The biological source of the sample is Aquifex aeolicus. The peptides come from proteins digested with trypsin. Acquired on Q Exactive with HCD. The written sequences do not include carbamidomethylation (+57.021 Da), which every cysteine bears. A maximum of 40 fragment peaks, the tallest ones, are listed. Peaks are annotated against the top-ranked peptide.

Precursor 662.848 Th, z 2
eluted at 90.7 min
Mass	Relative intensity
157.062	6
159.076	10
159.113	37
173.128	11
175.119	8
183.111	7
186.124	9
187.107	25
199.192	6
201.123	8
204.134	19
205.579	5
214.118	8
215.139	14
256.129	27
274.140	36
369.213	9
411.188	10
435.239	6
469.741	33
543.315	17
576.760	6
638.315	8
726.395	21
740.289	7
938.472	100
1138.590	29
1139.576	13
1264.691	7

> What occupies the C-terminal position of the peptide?
R, arginine.

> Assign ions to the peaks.
  175.119 y1 +R
  726.395 y5
  938.472 y7 +PD
  469.741 y7²⁺
  1138.590 y9 +SL
  187.107 b2 +SV
  274.140 b3 +S
  256.129 b3-H2O
  369.213 b4-H2O
  159.113 a2
  173.128 SL-CO internal
  183.111 SL-H2O internal
  201.123 SL internal

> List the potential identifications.
SVSLPDKEFFR [99%]

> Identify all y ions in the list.
y1, y5, y7 and y9.

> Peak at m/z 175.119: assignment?
m/z 175.119: y1, the last residue (R), charge 1+.